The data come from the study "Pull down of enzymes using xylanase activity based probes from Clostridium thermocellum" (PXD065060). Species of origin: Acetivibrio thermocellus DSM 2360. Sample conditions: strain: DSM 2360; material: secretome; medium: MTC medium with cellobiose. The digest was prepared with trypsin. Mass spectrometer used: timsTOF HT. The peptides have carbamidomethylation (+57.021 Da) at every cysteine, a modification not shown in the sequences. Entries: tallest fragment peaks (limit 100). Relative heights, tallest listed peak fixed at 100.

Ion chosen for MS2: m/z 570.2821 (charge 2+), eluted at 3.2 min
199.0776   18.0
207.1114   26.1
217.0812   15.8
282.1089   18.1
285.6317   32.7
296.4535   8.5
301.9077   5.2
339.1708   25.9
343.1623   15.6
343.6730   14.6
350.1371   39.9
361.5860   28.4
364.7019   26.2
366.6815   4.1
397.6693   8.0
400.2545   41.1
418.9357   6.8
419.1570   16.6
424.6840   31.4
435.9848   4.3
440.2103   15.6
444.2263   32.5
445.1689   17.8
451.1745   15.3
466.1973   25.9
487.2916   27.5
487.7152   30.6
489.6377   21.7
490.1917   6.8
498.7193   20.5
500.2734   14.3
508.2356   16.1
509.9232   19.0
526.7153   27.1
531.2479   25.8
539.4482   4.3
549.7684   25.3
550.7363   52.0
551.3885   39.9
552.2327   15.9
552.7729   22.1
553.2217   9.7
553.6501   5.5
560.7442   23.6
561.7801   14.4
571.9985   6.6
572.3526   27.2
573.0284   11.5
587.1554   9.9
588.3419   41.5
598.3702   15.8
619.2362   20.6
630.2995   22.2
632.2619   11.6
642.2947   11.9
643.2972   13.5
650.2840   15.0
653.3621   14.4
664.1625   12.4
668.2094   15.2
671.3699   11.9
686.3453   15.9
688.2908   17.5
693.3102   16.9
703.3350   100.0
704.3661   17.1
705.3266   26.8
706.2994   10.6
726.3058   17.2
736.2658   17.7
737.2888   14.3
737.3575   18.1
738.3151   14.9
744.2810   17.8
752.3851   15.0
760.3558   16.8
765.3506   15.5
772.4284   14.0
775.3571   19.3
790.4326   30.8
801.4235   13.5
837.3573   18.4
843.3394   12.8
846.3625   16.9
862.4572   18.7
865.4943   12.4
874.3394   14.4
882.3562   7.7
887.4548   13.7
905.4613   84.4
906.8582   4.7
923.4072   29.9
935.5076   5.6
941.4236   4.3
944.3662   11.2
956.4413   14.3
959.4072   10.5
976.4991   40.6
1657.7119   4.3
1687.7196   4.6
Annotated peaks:
905.4613 → y9
588.3419 → y6
400.2545 → y4
976.4991 → y10
350.1371 → b3
444.2263 → y9-H2O^2
790.4326 → y8
487.2916 → y5
207.1114 → a2
837.3573 → b8
552.2327 → b5
451.1745 → b4
561.7801 → p-NH3^2
772.4284 → y8-H2O
887.4548 → y9-H2O
671.3699 → y7-H2O
Ranked matches:
1) YADTTTSPVGK - very high
Mods: none
Elemental formula: C49H78N12O19
Calculated mass: 1138.5506 Da
Share of listed intensity explained: 24%
Backbone bonds with an ion: 8 of 10
Protein match: Thiamine pyrophosphate TPP-binding domain-containing protein (Cthe_2393, A3DI16)
Taxon: Acetivibrio thermocellus
Observed mass: 1138.550 Da